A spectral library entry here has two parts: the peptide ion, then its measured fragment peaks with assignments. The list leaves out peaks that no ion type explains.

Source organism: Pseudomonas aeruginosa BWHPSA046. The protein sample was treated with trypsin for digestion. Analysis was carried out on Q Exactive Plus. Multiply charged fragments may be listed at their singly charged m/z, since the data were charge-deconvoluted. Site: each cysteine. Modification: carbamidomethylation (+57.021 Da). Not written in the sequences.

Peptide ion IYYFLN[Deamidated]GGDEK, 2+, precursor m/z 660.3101
102.056:16% = imm(E)
120.081:46% = imm(F)
129.102:35% = y1-H2O
130.087:10% = y1-NH3
136.076:100% = imm(Y)
147.113:8% = y1
249.159:74% = a2
276.156:15% = y2
277.154:37% = b2
283.142:14% = YF-CO internal
311.139:11% = YF internal
440.217:10% = b3
505.226:18% = y5
620.252:60% = y6
733.329:27% = y7
880.407:40% = y8
1043.461:57% = y9
Match probability: 99%

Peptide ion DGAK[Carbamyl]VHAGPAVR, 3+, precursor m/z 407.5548
88.040:23% = a1
101.071:7% = GA-CO internal
110.072:16% = imm(H)
129.066:5% = GA internal
145.061:17% = a2
173.056:27% = b2
175.119:10% = y1
209.103:4% = HA internal
216.098:2% = a3
221.642:15% = y4 2+
226.119:2% = AGP internal
237.134:10% = VH internal
244.093:4% = b3
274.188:3% = y2
308.171:4% = VHA internal
345.227:8% = y3
442.277:20% = y4
499.298:47% = y5
553.310:2% = y11 2+
570.335:59% = y6
707.394:100% = y7
806.460:31% = y8
960.537:43% = y9-NH3
977.566:7% = y9
1031.571:16% = y10-NH3
1048.599:5% = y10
1088.591:10% = y11-NH3
Match probability: 90%

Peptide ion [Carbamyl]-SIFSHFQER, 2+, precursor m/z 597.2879
84.045:3% = imm(E-H2O)
86.097:75% = imm(L/I)
101.072:2% = imm(Q)
103.051:2% = a1
110.072:19% = imm(H)
112.087:2% = imm(R-NH3)
120.081:23% = imm(F)
131.046:3% = b1
175.119:16% = y1
225.100:4% = SH internal
226.118:27% = b2-H2O
235.108:3% = FS internal
244.130:12% = b2
304.163:2% = y2
372.166:2% = FSH internal
391.199:5% = b3
432.220:10% = y3
466.723:4% = y7-H2O 2+
579.289:33% = y4
716.347:60% = y5
785.372:2% = y6-H2O
803.379:83% = y6
932.433:2% = y7-H2O
933.426:3% = y7-NH3
950.447:100% = y7
1063.537:9% = y8
Match probability: 85%